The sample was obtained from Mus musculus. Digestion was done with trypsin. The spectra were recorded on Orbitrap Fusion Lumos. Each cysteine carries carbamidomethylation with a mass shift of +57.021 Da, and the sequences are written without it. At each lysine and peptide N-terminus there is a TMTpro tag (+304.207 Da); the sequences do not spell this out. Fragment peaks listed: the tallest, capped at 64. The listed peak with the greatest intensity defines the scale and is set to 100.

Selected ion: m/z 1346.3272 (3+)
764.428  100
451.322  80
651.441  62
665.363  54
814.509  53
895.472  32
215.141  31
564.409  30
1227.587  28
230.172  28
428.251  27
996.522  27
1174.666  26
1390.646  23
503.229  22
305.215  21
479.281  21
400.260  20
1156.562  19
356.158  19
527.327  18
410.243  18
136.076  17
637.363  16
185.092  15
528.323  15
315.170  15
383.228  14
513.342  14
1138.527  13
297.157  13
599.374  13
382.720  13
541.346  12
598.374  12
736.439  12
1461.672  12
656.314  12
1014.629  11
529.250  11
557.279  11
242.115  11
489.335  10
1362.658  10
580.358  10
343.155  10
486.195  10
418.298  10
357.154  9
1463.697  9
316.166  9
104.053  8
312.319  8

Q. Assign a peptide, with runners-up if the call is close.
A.
* SSWVMTCAYAPSGNFVACGGLDNICSIYSLK, probability 0.99

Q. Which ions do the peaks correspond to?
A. 104.05 imm(M) | 136.08 imm(Y) | 185.09 int. PS | 242.12 int. PSG | 305.22 cleaved tag | 356.16 int. PSGN | 451.32 y1 | 479.28 b2 | 503.23 int. PSGNF | 564.41 y2 | 637.36 a3 | 651.44 y3 | 665.36 b3 | 736.44 a4 | 764.43 b4 | 814.51 y4 | 895.47 b5 | 996.52 b6 | 1014.63 y6 | 1138.53 b7-H2O | 1156.56 b7 | 1174.67 y7 | 1227.59 b8 | 1362.66 a9 | 1390.65 b9 | 1461.67 b10

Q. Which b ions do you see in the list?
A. b2, b3, b4, b5, b6, b7, b8, b9 and b10.

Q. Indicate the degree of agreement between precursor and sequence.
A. The calculated m/z is 1346.3236, so the error is +2.7 ppm.